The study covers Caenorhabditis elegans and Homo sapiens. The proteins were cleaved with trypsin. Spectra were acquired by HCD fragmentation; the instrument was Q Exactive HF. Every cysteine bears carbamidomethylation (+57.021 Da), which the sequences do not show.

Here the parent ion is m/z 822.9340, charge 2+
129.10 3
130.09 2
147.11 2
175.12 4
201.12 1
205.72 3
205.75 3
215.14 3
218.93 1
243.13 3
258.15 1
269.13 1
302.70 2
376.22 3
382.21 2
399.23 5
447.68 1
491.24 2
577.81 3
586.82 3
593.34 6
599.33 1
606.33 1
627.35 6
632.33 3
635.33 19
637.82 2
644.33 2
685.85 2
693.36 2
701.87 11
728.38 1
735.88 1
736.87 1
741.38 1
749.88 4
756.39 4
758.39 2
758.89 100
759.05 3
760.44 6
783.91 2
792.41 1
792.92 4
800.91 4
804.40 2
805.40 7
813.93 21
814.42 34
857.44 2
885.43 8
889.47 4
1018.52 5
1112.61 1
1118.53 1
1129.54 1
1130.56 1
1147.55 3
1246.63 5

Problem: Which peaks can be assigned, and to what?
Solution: y1-H2O+ 129.10, y1-NH3+ 130.09, y1+ 147.11, a2+ 215.14, b2+ 243.13, y2-NH3+ 258.15, y3+ 376.22, b3-NH3+ 382.21, b3+ 399.23, y4+ 491.24, b9++ 577.81, b5+ 627.35, b10++ 635.33, b11++ 685.85, y11-NH3++ 693.36, y11++ 701.87, b12++ 749.88, b6+ 756.39, y6+ 760.44, precursor-H2O++ 813.93, precursor-NH3++ 814.42, a7+ 857.44, b7+ 885.43, y7+ 889.47, y8+ 1018.52, y9-H2O+ 1129.54, y9+ 1147.55, y10+ 1246.63

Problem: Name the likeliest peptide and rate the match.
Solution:
#1 LERVEEELRDTQK (prob. 0.99)